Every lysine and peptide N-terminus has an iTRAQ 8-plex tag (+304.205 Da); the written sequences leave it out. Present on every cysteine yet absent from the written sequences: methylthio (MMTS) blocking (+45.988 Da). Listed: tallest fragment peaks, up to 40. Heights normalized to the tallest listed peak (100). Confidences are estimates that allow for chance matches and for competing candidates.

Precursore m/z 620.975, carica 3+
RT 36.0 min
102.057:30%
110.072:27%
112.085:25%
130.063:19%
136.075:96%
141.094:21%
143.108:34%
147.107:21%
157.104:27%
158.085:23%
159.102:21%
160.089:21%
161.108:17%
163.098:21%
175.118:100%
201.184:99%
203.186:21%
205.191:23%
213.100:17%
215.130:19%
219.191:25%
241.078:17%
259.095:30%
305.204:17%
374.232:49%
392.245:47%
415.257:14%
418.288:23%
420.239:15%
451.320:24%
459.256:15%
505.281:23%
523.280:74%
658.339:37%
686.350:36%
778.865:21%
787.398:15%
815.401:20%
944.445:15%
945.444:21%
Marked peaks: 175.118 [y1]; 392.245 [b1]; 523.280 [b2]; 686.350 [b3]; 815.401 [b4]; 944.445 [b5]; 658.339 [y5-NH3]; 505.281 [b2-H2O]; 787.398 [a4]; 136.075 [Y immonium]
Likeliest peptide: SMYEEEINETRR
Confidence: almost certain
PTMs: only the fixed ones | Calculated monoisotopic mass: 1859.8990 Da | Matched intensity: 38% | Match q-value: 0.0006 | Protein match: Lamin-B1 (LMNB1, P20700) | Position in protein: 210-221 | Protein's organism: Homo sapiens

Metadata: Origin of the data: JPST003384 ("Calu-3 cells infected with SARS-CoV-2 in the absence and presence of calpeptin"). Species: Homo sapiens. The sample: strain: Calu-3; material: cells. Protein cleavage by trypsin. The measurements were made on TripleTOF 5600.